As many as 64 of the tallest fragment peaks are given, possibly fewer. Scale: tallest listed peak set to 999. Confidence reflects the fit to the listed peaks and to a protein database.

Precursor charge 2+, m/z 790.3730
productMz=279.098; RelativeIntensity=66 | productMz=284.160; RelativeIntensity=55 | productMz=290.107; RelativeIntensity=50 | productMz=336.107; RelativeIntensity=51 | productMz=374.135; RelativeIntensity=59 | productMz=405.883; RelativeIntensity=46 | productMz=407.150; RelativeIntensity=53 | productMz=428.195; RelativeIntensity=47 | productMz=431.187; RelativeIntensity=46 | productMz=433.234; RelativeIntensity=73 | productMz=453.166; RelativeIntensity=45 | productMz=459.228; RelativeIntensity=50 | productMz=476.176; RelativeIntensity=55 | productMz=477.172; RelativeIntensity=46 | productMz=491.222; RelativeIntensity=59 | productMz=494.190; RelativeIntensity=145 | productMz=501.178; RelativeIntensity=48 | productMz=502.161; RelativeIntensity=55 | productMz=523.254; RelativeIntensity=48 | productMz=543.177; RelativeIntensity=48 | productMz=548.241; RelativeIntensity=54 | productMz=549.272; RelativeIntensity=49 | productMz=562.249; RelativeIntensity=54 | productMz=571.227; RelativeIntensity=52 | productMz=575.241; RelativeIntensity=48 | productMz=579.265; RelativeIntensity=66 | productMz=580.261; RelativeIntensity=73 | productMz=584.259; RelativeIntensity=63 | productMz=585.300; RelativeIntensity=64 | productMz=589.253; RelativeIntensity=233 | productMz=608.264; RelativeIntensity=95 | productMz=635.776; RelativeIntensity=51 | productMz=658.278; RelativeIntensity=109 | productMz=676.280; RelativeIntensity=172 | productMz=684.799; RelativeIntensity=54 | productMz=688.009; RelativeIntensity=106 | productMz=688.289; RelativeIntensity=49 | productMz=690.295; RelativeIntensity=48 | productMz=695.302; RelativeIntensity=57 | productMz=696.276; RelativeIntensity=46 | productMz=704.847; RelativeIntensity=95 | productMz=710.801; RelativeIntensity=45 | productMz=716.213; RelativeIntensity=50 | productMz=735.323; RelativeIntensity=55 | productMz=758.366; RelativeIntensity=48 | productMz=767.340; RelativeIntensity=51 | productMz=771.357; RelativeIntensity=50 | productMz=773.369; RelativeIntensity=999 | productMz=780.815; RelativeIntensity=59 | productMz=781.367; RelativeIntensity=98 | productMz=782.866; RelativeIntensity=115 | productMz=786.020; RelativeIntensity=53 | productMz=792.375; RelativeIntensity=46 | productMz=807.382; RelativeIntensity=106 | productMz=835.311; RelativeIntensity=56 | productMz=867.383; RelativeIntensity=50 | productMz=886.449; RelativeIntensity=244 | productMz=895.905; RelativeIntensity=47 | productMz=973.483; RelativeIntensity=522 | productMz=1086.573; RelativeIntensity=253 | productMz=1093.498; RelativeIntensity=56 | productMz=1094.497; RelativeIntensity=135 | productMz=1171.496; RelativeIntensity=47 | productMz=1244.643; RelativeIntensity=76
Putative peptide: DGYGTLSLPDQQTGK (highly likely, 90%)
Mods: none; Elemental formula: C67H106N18O26; Theoretical neutral mass: 1578.7526 Da; Measured neutral mass: 1578.731 Da
Ions assigned:
productMz=279.098; RelativeIntensity=66; annotation=? | productMz=284.160; RelativeIntensity=55; annotation=? | productMz=290.107; RelativeIntensity=50; annotation=? | productMz=336.107; RelativeIntensity=51; annotation=? | productMz=374.135; RelativeIntensity=59; annotation=? | productMz=405.883; RelativeIntensity=46; annotation=? | productMz=407.150; RelativeIntensity=53; annotation=? | productMz=428.195; RelativeIntensity=47; annotation=? | productMz=431.187; RelativeIntensity=46; annotation=? | productMz=433.234; RelativeIntensity=73; annotation=y4 | productMz=453.166; RelativeIntensity=45; annotation=? | productMz=459.228; RelativeIntensity=50; annotation=? | productMz=476.176; RelativeIntensity=55; annotation=b5-H2O | productMz=477.172; RelativeIntensity=46; annotation=? | productMz=491.222; RelativeIntensity=59; annotation=? | productMz=494.190; RelativeIntensity=145; annotation=b5 | productMz=501.178; RelativeIntensity=48; annotation=? | productMz=502.161; RelativeIntensity=55; annotation=? | productMz=523.254; RelativeIntensity=48; annotation=? | productMz=543.177; RelativeIntensity=48; annotation=? | productMz=548.241; RelativeIntensity=54; annotation=? | productMz=549.272; RelativeIntensity=49; annotation=? | productMz=562.249; RelativeIntensity=54; annotation=? | productMz=571.227; RelativeIntensity=52; annotation=? | productMz=575.241; RelativeIntensity=48; annotation=? | productMz=579.265; RelativeIntensity=66; annotation=? | productMz=580.261; RelativeIntensity=73; annotation=? | productMz=584.259; RelativeIntensity=63; annotation=? | productMz=585.300; RelativeIntensity=64; annotation=y11-H2O²⁺ | productMz=589.253; RelativeIntensity=233; annotation=b6-H2O | productMz=608.264; RelativeIntensity=95; annotation=? | productMz=635.776; RelativeIntensity=51; annotation=? | productMz=658.278; RelativeIntensity=109; annotation=? | productMz=676.280; RelativeIntensity=172; annotation=b7-H2O | productMz=684.799; RelativeIntensity=54; annotation=? | productMz=688.009; RelativeIntensity=106; annotation=? | productMz=688.289; RelativeIntensity=49; annotation=? | productMz=690.295; RelativeIntensity=48; annotation=? | productMz=695.302; RelativeIntensity=57; annotation=? | productMz=696.276; RelativeIntensity=46; annotation=? | productMz=704.847; RelativeIntensity=95; annotation=? | productMz=710.801; RelativeIntensity=45; annotation=? | productMz=716.213; RelativeIntensity=50; annotation=? | productMz=735.323; RelativeIntensity=55; annotation=? | productMz=758.366; RelativeIntensity=48; annotation=? | productMz=767.340; RelativeIntensity=51; annotation=? | productMz=771.357; RelativeIntensity=50; annotation=? | productMz=773.369; RelativeIntensity=999; annotation=y7 | productMz=780.815; RelativeIntensity=59; annotation=? | productMz=781.367; RelativeIntensity=98; annotation=parent-H2O²⁺ | productMz=782.866; RelativeIntensity=115; annotation=? | productMz=786.020; RelativeIntensity=53; annotation=? | productMz=792.375; RelativeIntensity=46; annotation=? | productMz=807.382; RelativeIntensity=106; annotation=b8 | productMz=835.311; RelativeIntensity=56; annotation=? | productMz=867.383; RelativeIntensity=50; annotation=? | productMz=886.449; RelativeIntensity=244; annotation=y8 | productMz=895.905; RelativeIntensity=47; annotation=? | productMz=973.483; RelativeIntensity=522; annotation=y9 | productMz=1086.573; RelativeIntensity=253; annotation=y10 | productMz=1093.498; RelativeIntensity=56; annotation=? | productMz=1094.497; RelativeIntensity=135; annotation=? | productMz=1171.496; RelativeIntensity=47; annotation=? | productMz=1244.643; RelativeIntensity=76; annotation=y12

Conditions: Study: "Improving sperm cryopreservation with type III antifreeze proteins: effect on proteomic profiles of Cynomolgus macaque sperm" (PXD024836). The sample: organism: Macaca fascicularis; material: sperm. Digested with trypsin. Acquisition was done on timsTOF Pro.